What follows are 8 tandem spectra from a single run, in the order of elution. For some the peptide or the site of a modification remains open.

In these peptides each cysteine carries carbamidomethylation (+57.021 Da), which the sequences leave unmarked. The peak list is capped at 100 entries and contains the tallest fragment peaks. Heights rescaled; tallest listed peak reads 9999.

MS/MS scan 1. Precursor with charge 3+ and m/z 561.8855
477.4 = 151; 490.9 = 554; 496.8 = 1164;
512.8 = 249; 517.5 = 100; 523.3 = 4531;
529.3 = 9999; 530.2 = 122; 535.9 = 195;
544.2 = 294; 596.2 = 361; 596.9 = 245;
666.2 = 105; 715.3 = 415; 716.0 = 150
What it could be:
* SS(ph)S(ph)AS(ph)PELKDGLPR: unlikely
* S(ph)SS(ph)AS(ph)PELKDGLPR: unlikely
* S(ph)S(ph)SAS(ph)PELKDGLPR: unlikely
Same sequence; the site is what is uncertain.
Ions assigned (best match):
mz,ion
512.8,y9++
596.2,y10++ +S(ph)
715.3,y12++ +S(ph)A
529.3,prec-H3PO4+++

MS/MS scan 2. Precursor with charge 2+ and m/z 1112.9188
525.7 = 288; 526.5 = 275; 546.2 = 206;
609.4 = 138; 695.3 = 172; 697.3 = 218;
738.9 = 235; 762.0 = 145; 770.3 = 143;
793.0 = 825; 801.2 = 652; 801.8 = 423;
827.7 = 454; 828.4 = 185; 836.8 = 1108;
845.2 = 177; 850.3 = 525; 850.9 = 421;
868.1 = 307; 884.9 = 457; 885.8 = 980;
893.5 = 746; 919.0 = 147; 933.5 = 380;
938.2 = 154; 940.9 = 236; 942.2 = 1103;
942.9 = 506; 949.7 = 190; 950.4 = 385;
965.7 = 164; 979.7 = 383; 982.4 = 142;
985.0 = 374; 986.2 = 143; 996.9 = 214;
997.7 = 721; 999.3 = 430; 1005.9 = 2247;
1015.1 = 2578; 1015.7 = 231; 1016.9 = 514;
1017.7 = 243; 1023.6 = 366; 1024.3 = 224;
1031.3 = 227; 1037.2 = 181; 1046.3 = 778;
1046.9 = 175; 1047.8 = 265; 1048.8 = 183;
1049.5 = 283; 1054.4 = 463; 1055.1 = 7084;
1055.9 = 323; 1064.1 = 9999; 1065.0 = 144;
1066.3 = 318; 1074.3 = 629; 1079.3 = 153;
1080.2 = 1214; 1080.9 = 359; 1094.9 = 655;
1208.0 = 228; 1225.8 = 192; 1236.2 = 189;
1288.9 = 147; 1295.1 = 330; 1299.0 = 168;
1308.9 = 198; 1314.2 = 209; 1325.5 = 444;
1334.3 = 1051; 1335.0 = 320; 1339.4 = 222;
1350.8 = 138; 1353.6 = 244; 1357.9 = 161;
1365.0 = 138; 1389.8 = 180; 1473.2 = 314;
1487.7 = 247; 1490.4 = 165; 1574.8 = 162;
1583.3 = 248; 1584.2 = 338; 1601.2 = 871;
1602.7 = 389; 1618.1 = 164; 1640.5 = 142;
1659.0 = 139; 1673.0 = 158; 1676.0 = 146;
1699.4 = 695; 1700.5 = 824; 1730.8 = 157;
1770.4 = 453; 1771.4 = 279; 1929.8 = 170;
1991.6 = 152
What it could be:
* DIILAPES(ph)CEGS(ph)PSS(ph)AHSK: possible
* DIILAPES(ph)CEGS(ph)PSSAHS(ph)K: unlikely
* DIILAPES(ph)CEGS(ph)PS(ph)SAHSK: unlikely
Same sequence; the site is what is uncertain.
Ions assigned (best match):
mz,ion
793.0,y7
1473.2,y12
1699.4,y14 +PE
850.3,y14++
1770.4,y15 +A
885.8,y15++
1055.1,y18++ +IIL
1584.2,y13-H2O
1601.2,y14-H3PO4
801.2,y14-H3PO4++
836.8,y15-H3PO4++
1334.3,b12-H3PO4
942.2,y16++ or y8-H2O
1064.1,prec-H3PO4++
1700.5,y14 M+1
1771.4,y15 M+1

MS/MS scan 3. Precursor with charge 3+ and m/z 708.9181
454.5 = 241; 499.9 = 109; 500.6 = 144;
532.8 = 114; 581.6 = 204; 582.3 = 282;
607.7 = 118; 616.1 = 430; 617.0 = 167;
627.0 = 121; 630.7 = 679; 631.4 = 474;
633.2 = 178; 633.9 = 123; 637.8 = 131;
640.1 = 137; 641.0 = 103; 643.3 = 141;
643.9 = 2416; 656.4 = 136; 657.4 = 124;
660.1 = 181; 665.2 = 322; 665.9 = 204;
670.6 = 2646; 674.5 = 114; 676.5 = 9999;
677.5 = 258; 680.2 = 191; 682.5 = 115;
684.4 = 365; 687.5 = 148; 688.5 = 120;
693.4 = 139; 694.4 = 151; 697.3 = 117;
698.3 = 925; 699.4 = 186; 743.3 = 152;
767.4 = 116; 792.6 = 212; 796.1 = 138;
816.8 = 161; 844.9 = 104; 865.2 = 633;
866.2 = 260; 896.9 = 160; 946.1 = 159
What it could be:
* M(ox)SCFS(ph)RPS(ph)MS(ph)PTPLDR: probable
Mass error: +0.3 ppm
Backbone bonds with an ion: 2 of 15
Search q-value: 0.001
Order taken from the database: M1-F4, S5-S10, P11-R16
Ions assigned:
mz,ion
698.3,y6
792.6,y12++
665.2,b10-H3PO4++
676.5,prec-H3PO4+++
699.4,y6 M+1

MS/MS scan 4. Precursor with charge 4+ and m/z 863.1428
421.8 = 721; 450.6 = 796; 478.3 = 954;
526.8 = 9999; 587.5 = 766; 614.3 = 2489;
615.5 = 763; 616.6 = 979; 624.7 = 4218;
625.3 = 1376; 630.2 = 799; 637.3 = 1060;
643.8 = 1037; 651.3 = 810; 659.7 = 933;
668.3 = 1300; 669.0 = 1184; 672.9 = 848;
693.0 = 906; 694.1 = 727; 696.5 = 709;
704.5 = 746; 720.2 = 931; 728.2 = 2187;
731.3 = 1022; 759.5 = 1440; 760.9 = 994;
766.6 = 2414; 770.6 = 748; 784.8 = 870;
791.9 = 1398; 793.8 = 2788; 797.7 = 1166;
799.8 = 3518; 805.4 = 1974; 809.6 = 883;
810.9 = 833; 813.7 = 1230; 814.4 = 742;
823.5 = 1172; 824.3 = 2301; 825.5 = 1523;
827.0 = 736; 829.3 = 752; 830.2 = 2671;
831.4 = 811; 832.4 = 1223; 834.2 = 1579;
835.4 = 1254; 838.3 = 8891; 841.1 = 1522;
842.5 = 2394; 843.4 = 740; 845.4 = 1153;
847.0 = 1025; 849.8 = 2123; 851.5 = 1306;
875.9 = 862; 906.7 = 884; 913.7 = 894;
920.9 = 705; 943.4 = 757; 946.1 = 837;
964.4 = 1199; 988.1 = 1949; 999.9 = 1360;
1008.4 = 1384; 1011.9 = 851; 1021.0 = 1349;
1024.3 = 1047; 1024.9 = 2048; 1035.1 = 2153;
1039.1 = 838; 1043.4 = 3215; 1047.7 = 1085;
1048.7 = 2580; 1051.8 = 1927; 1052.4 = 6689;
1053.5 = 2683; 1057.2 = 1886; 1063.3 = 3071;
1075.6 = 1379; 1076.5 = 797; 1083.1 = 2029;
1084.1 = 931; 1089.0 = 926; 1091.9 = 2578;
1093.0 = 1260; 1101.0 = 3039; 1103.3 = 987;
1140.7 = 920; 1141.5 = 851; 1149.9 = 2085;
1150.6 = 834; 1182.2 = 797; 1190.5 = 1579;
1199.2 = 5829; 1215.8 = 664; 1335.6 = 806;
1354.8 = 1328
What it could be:
* AQSTNQTQTDSLS(ph)PS(ph)PNPVSPVPLNNPTSGPR at M+1: possible
* AQSTNQTQTDS(ph)LSPS(ph)PNPVSPVPLNNPTSGPR at M+1: unlikely
* AQSTNQTQTDS(ph)LS(ph)PSPNPVSPVPLNNPTSGPR at M+1: unlikely
Same sequence; the site is what is uncertain.
Ions assigned (best match):
mz,ion
614.3,y6
728.2,y7 +N
842.5,y8 +N
421.8,y8++
1052.4,y10 +PL
526.8,y10++
624.7,y12++ +PV
1335.6,y13 +S
823.5,y16++ +NPV
630.2,b6
731.3,b7 +T
1101.0,b20++
1199.2,b22++ +PV
814.4,y16-H2O++
943.4,b9-NH3
1149.9,b22-H3PO4++ or b21++
838.3,prec-H3PO4++++
843.4,y8 M+1
1053.5,y10 M+1

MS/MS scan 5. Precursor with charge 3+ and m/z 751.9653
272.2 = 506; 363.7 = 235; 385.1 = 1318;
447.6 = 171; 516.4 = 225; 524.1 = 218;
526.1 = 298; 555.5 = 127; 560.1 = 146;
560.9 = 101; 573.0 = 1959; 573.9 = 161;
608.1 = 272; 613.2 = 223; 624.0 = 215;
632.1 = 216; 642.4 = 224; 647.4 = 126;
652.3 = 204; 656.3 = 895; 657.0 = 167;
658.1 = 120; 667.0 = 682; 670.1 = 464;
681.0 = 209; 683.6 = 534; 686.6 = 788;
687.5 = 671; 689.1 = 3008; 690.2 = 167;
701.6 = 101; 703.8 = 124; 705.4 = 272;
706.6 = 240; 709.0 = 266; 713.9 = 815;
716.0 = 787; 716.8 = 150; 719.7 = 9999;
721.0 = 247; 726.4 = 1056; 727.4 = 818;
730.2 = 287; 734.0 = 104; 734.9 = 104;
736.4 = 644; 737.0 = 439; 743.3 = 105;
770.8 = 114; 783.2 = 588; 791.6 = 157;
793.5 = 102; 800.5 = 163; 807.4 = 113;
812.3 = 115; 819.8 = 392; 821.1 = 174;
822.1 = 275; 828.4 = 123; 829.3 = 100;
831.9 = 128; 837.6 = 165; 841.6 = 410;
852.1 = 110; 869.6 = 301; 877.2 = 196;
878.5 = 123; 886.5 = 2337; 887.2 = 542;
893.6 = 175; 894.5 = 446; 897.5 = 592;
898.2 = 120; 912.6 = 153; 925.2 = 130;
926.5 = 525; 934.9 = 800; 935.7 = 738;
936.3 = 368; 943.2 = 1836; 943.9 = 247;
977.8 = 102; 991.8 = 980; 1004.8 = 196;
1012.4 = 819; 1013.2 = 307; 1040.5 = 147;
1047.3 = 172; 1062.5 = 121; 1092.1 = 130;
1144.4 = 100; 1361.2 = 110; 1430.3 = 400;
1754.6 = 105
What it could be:
* RS(ph)SDSGLCS(ph)PPGS(ph)PLMLPR: possible
* RSS(ph)DSGLCS(ph)PPGS(ph)PLMLPR: possible
* RSSDS(ph)GLCS(ph)PPGS(ph)PLMLPR: unlikely
Same sequence; the site is what is uncertain.
Ions assigned (best match):
mz,ion
272.2,y2 +PR
385.1,y3 +L
516.4,y4 +M
726.4,y6 +PL
363.7,y6++
573.0,y10++
656.3,y11++ +S(ph)
736.4,y12++ +C
526.1,b4
613.2,b5 +S
670.1,b6 +G
783.2,b7 +L
869.6,b15++
652.3,b6-H2O
1012.4,b9-H3PO4
632.1,b12-H3PO4++
716.0,b13-H3PO4++
886.5,b16-H3PO4++
943.2,b8 or b17-H3PO4++
991.8,b17++ or b18-H3PO4++
719.7,prec-H3PO4+++

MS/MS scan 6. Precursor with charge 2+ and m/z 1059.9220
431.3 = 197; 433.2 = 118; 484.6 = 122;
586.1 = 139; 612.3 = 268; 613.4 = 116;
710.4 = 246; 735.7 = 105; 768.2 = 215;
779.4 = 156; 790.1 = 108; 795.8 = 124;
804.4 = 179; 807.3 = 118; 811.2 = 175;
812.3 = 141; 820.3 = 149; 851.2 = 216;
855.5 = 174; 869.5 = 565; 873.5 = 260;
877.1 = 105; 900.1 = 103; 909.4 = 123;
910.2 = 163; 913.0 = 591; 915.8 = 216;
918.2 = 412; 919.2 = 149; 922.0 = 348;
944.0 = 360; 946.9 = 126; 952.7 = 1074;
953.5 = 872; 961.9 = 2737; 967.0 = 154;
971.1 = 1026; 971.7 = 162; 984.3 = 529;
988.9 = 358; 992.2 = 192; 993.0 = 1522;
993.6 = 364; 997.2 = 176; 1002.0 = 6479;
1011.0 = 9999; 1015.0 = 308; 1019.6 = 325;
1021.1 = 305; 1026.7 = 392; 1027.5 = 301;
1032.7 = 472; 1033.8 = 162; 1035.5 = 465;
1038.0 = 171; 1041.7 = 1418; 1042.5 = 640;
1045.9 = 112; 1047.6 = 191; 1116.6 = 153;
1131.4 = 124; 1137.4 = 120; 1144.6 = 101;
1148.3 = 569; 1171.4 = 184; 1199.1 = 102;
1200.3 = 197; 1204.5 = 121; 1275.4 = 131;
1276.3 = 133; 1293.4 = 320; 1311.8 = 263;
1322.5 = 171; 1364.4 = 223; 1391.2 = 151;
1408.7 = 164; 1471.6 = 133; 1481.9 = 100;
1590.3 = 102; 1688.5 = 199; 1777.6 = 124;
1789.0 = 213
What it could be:
* WPFSGKTS(ph)PSSS(ph)PASLS(ph)R: possible
* WPFSGKTS(ph)PSSS(ph)PAS(ph)LSR: unlikely
* WPFS(ph)GKTSPSSS(ph)PASLS(ph)R: unlikely
Same sequence; the site is what is uncertain.
Ions assigned (best match):
mz,ion
710.4,y6
1148.3,y10
971.1,b8
612.3,y6-H3PO4
869.5,y16-H3PO4++
873.5,b8-H3PO4
1144.6,b11-H3PO4
953.5,y9-H3PO4 or b8-H2O
1011.0,prec-H3PO4++
613.4,y6-H3PO4 M+1

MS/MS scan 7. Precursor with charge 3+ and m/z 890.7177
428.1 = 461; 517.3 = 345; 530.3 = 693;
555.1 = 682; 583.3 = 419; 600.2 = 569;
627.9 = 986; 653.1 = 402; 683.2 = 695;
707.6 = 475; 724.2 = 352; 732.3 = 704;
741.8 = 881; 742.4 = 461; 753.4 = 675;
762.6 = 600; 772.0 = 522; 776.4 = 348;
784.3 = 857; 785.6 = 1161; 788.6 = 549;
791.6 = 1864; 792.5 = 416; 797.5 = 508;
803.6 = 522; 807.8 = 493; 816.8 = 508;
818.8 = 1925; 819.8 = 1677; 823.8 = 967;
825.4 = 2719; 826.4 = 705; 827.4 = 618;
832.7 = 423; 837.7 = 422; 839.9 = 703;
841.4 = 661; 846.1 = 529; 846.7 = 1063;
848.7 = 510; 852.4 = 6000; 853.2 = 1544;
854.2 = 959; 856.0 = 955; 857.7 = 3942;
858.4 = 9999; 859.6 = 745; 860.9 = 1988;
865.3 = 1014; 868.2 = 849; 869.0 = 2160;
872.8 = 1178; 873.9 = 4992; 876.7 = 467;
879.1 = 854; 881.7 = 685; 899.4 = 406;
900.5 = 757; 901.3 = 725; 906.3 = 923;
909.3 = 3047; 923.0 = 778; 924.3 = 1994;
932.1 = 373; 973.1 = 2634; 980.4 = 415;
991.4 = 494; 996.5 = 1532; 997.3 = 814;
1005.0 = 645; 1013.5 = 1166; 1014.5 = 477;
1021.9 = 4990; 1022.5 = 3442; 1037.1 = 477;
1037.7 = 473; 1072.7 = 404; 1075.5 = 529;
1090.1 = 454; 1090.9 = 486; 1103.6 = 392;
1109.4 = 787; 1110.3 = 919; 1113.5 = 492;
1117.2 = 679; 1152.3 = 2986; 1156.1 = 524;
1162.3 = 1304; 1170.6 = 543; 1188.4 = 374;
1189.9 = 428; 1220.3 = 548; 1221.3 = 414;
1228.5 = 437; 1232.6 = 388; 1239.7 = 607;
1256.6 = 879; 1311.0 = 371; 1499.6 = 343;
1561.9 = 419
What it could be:
* SLS(ph)PYPKAPS(ph)PEFLNGNNS(ph)VVGR: likely
* S(ph)LSPYPKAPS(ph)PEFLNGNNS(ph)VVGR: unlikely
Same sequence; the site is what is uncertain.
Ions assigned (best match):
mz,ion
996.5,y9
1109.4,y10 +L
1256.6,y11 +F
741.8,y13++ +PE
873.9,y15++ +PS(ph)
909.3,y16++ +A
1021.9,y18++ +PK
1152.3,y20++ +PY
924.3,b8
1188.4,b10 +PS(ph)
980.4,b17++
784.3,y8-H3PO4
776.4,y14-H3PO4++
530.3,b5-H3PO4
906.3,b8-H2O
732.3,b13-H3PO4++
846.1,b15-H3PO4++
825.4,y7 or y14++
973.1,y18-H3PO4++ or y17++
858.4,prec-H3PO4+++
997.3,y9 M+1

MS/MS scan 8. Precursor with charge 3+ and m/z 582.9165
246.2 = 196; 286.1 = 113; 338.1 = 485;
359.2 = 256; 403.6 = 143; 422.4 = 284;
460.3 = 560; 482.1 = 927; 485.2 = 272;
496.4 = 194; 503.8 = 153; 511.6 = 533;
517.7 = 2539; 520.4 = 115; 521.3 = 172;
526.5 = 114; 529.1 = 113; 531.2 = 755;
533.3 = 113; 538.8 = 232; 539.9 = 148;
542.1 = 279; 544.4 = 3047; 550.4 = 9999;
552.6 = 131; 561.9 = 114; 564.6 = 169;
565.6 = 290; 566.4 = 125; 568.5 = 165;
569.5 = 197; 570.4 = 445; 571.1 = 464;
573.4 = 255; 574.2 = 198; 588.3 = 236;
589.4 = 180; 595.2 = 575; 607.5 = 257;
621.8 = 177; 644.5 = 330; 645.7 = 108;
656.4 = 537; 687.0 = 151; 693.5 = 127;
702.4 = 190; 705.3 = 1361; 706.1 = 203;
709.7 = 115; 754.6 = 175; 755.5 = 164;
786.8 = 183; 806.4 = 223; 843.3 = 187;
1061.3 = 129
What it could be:
* S(ph)AVS(ph)S(ph)LRAFQTLAR: confident
Mass error: -1.6 ppm
Backbone bonds with an ion: 6 of 13
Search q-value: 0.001
Order taken from the database: S1-V3, S4-L6, A8-F9, L12-R14
Ions assigned:
mz,ion
359.2,y3 +LAR
460.3,y4 +T
588.3,y5 +Q
806.4,y7 +AF
482.1,y8++ +R
705.3,y11++ +S(ph)S(ph)L
338.1,b3 +S(ph)AV
644.5,b10++
570.4,y5-H2O
656.4,y11-H3PO4++
706.1,y12-H3PO4++
843.3,b7-H3PO4
422.4,b7-H3PO4++
531.2,b9-H3PO4++
595.2,b10-H3PO4++
550.4,prec-H3PO4+++

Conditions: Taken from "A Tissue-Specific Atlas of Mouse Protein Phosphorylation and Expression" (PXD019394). organism=Mus musculus. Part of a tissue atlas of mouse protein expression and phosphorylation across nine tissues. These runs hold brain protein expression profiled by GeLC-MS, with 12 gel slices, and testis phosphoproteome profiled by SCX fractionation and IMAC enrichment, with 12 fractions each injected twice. Recorded for this sample: run type: fraction series; material: testis; extract: phosphopeptides, SCX-IMAC enrichment; fraction: 2. The protein sample was treated with trypsin for digestion. These are CID spectra acquired on LTQ Orbitrap. Low-resolution MS/MS; allow 0.5 m/z on fragment masses.